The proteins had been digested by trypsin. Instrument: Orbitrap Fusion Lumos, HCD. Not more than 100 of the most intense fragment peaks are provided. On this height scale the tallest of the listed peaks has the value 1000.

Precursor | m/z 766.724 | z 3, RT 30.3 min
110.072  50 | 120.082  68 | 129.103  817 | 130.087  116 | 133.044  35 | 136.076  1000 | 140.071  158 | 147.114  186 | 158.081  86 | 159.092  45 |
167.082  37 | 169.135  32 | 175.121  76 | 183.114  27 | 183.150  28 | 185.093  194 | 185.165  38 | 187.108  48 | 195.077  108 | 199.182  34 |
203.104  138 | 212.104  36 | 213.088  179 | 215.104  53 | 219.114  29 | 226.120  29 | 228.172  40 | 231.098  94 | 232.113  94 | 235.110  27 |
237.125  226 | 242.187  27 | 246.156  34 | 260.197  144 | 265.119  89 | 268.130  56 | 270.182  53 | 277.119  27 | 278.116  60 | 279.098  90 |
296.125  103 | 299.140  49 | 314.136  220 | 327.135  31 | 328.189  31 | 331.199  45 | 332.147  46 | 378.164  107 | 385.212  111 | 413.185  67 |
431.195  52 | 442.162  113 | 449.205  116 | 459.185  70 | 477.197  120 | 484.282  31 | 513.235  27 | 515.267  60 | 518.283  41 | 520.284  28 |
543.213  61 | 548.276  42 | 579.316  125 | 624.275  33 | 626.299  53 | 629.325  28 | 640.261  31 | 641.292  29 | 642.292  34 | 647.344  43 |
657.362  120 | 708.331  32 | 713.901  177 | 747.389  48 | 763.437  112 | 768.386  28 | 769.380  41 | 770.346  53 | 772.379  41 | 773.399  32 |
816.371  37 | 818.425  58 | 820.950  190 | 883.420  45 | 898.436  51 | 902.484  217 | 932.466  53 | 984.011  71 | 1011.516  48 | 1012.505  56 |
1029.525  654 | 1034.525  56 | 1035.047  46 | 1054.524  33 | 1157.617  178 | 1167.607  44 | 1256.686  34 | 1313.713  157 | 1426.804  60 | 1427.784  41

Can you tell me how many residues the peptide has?
The peptide is 20 residues long.

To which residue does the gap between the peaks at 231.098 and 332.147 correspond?
The step is 101.049; threonine (T) has residue mass 101.048 and matches it.

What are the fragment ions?
129.10  y1-H2O
130.09  y1-NH3
136.08  Imm-Y
147.11  y1
187.11  DV-CO internal
203.10  a2
212.10  PN internal
213.09  b2-H2O
215.10  DV internal
228.17  VK internal
231.10  b2
237.13  TY-CO internal
242.19  y2-H2O
260.20  y2
265.12  TY internal
270.18  VLG internal
279.10  YD internal
299.14  YY-CO internal
314.14  b3-H2O
327.14  YY internal
328.19  DVL internal
332.15  b3
378.16  YDV internal
385.21  DVLG internal
442.16  YYD internal
477.20  b4-H2O
515.27  y9++
518.28  y4
543.21  TYYD internal
579.32  y10++
629.33  y5-NH3
640.26  b5-H2O
641.29  PNATQE internal
657.36  y12++
713.90  y13++
747.39  y6
763.44  y14++
818.43  y7
820.95  y15++
902.48  y16++
932.47  y8
984.01  y17++
1011.52  y9-H2O
1012.51  y9-NH3
1029.53  y9
1034.53  y18++
1157.62  y10
1256.69  y11
1313.71  y12
1426.80  y13

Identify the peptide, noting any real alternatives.
- ETTYYDVLGVKPNATQEELK [0.99]